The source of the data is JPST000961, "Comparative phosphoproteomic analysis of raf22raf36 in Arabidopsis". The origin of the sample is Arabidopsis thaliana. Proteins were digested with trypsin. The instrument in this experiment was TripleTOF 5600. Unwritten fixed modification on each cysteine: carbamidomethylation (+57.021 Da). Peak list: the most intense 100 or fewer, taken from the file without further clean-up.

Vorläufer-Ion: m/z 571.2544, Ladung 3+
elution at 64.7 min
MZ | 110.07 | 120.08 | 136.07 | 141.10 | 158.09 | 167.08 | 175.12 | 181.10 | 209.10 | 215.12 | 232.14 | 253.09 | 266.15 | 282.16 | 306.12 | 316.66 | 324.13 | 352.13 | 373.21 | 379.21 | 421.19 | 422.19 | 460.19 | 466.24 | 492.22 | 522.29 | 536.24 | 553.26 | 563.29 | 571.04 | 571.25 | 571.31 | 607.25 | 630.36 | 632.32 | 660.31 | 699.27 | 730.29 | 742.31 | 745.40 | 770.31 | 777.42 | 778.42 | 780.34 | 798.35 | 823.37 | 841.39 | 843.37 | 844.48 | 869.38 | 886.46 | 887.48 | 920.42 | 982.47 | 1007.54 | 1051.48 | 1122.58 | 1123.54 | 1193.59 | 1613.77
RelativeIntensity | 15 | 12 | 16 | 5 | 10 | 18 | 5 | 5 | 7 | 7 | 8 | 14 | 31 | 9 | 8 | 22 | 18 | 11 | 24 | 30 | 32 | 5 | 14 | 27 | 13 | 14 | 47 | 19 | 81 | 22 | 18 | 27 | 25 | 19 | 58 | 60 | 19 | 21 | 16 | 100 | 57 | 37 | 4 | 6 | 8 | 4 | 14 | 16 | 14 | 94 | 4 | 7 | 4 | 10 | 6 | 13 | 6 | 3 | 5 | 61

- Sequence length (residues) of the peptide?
  The peptide is 15 residues long.

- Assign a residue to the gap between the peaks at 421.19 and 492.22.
  A gap of 71.03 fits alanine (A), residue mass 71.04.

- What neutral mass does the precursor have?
  Multiplying (m/z − 1.00728) by 3 gives a neutral mass of 1710.741 Da.

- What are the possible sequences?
  APDHADYVIS[Phospho]PSFGR
How sure: confident
Could also be: n/a

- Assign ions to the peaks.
  110.07 (immonium H), 120.08 (immonium F), 136.07 (immonium Y), 158.09 (y1-NH3), 209.10 (internal HA), 215.12 (y2-NH3), 232.14 (y2), 282.16 (y5²⁺), 316.66 (y6-H3PO4²⁺), 373.21 (y7-H3PO4²⁺), 379.21 (y3), 421.19 (b4), 422.19 (b4+i), 466.24 (y4), 492.22 (b5), 553.26 (y9²⁺), 563.29 (y5), 571.25 (parent³⁺), 607.25 (b6), 632.32 (y6-H3PO4), 699.27 (internal PDHADY), 730.29 (y6), 742.31 (a7), 745.40 (y7-H3PO4), 770.31 (b7), 841.39 (a8), 843.37 (y7), 844.48 (y8-H3PO4), 869.38 (b8), 982.47 (b9), 1007.54 (y9-H3PO4), 1051.48 (b10-H3PO4), 1122.58 (y10-H3PO4), 1193.59 (y11-H3PO4)

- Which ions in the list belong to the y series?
  y2, y3, y4, y5, y6, y7 and y9.

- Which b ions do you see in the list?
  b4, b5, b6, b7, b8 and b9.

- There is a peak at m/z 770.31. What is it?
  m/z 770.31 is due to b7, that is, the first 7 residues (APDHADY), charge 1+.